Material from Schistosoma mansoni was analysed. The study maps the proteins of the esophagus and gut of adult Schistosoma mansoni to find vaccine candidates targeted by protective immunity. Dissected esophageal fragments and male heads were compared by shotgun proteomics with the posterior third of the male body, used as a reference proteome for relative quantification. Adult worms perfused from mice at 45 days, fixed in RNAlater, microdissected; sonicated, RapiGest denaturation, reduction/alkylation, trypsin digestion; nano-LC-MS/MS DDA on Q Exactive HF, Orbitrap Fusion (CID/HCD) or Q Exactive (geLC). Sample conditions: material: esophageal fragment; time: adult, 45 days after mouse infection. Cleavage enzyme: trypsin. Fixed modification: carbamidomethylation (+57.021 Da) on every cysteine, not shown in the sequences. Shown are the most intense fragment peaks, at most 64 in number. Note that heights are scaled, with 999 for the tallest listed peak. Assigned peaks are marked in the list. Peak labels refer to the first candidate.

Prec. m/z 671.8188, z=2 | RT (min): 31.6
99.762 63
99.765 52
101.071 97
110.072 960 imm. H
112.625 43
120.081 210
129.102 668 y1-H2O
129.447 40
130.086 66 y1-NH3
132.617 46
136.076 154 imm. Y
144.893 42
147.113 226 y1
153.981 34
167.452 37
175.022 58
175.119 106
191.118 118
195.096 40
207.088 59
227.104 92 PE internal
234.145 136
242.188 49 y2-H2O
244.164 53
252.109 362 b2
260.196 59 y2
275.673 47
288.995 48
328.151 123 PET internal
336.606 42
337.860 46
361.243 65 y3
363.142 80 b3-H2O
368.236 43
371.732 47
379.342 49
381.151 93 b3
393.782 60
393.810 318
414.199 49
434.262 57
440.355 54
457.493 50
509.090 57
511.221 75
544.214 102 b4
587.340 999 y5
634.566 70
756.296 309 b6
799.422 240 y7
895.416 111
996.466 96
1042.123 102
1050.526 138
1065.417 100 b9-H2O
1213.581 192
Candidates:
1) HNEYPDPETLK, probability 99%
Modified residues: none
Molecular formula: C59H87N15O21
Theoretical neutral mass: 1341.6201 Da
Share of listed intensity explained: 61%
Protein: Putative endophilin B1 (A0A3Q0KS21)
Precursor neutral mass: 1341.623 Da
Order not shown by the fragments: H1-N2, P5-D6, P7-E8